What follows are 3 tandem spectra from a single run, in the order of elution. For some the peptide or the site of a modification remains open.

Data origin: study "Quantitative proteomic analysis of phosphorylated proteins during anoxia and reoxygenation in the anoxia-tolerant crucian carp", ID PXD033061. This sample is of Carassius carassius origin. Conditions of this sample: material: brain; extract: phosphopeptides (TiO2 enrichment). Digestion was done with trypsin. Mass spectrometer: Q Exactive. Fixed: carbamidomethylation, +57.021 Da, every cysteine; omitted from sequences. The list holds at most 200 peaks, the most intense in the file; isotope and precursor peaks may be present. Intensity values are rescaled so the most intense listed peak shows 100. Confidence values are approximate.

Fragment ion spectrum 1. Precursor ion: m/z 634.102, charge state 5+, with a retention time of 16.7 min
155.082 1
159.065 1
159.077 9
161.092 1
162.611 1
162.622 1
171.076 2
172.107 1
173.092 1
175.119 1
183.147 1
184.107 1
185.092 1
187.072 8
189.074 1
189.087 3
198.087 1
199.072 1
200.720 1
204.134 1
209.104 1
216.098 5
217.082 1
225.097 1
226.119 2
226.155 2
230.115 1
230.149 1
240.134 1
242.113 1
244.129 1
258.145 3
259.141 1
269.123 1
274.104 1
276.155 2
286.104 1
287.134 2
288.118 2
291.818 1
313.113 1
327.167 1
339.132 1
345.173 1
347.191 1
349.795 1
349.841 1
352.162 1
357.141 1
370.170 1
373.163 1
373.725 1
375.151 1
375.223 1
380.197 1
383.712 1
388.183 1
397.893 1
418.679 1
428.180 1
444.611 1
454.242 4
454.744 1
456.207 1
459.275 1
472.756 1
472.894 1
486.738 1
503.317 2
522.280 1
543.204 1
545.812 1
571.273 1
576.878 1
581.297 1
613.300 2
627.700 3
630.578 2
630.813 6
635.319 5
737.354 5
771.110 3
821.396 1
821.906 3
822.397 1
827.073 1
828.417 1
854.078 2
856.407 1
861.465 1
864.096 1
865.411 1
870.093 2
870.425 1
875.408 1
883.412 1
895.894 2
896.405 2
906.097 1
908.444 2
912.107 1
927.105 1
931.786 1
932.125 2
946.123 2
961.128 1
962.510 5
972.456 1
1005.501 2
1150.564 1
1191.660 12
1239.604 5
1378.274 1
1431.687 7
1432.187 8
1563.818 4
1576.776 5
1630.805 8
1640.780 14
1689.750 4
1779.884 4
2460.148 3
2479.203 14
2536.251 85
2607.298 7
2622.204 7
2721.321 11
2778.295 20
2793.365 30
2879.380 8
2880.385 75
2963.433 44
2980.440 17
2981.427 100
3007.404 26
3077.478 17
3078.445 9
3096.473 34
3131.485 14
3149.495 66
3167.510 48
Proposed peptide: SAGATGVFQHHSHHAPQHQQGHAHM[Oxidation]QAVR with an M+1 precursor
Confidence in the match: 85%
Other contenders: none found
Peak assignments:
m/z 2880.385: y(25) M+1
m/z 3007.404: y(27)
m/z 2778.295: y(24)
m/z 1640.780: y(14)
m/z 2721.321: y(23)
m/z 159.077: b(2)
m/z 1432.187: y(25)-NH3 2+ M+1
m/z 2879.380: y(25)
m/z 2622.204: y(22)
m/z 1431.687: y(25)-NH3 2+
m/z 737.354: y(19) 3+
m/z 216.098: b(3)
m/z 1576.776: y(14)-CH4SO
m/z 287.134: b(4)
m/z 571.273: y(15) 3+
m/z 259.141: a(4)
m/z 828.417: y(7)
m/z 856.407: y(15) 2+
m/z 175.119: y(1)
m/z 1150.564: y(10)
m/z 269.123: b(4)-H2O
m/z 388.183: b(5)
m/z 198.087: b(3)-H2O
m/z 370.170: b(5)-H2O

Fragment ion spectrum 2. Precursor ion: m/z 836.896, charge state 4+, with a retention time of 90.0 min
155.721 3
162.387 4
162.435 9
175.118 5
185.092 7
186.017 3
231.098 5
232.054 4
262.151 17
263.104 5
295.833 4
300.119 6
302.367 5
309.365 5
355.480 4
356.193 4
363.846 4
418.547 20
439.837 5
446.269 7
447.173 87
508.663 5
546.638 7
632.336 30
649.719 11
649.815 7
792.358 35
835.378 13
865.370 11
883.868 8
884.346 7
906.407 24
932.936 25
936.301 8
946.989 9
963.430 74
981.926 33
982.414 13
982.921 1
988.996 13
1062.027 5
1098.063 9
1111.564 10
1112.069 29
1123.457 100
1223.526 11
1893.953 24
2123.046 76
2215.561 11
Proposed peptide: DFIK[Methyl]DM[Oxidation]DKHPPVIASPATEVCGNCGEALSR
Confidence in the match: 10%
Other contenders: DFIKDM[Oxidation]DK[Methyl]HPPVIASPATEVCGNCGEALSR (prob. 10%); DFIKDM[Oxidation]D[Methyl]KHPPVIASPATEVCGNCGEALSR (prob. 5%); DFIKD[Methyl]M[Oxidation]DKHPPVIASPATEVCGNCGEALSR (prob. 5%)
Peak assignments under the best match:
m/z 1123.457: y(10)
m/z 2123.046: b(19)
m/z 963.430: y(9)
m/z 792.358: y(7)
m/z 632.336: y(6)
m/z 906.407: y(8)
m/z 262.151: y(2)
m/z 988.996: b(18)-NH3 2+
m/z 1111.564: b(20) 2+
m/z 946.989: b(17) 2+
m/z 446.269: y(4)
m/z 185.092: internal SP
m/z 1062.027: b(19) 2+
m/z 263.104: b(2)
m/z 175.118: y(1)
m/z 231.098: internal TE

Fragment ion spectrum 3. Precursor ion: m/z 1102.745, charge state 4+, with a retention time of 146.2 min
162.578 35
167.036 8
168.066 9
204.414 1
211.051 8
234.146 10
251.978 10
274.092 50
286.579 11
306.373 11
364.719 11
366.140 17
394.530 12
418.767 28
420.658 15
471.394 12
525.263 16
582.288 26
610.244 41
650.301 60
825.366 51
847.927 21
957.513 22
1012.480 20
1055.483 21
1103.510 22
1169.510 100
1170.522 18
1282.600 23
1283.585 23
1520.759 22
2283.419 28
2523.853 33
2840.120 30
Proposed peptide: DKATVISEIPSHDAMVTLDEVS[Phospho]EGEEDFLNETNEGQYSK with an M+1 precursor
Confidence in the match: 40%
Other contenders: DKATVISEIPSHDAMVT[Phospho]LDEVSEGEEDFLNETNEGQYSK with an M+1 precursor (prob. 15%)
Peak assignments under the best match:
m/z 1169.510: y(10)
m/z 825.366: y(7)
m/z 582.288: y(5)
m/z 1282.600: y(11)
m/z 957.513: b(9)
m/z 847.927: b(16) 2+
m/z 1055.483: y(9)
m/z 1170.522: y(10) M+1
m/z 525.263: y(4)
m/z 234.146: y(2)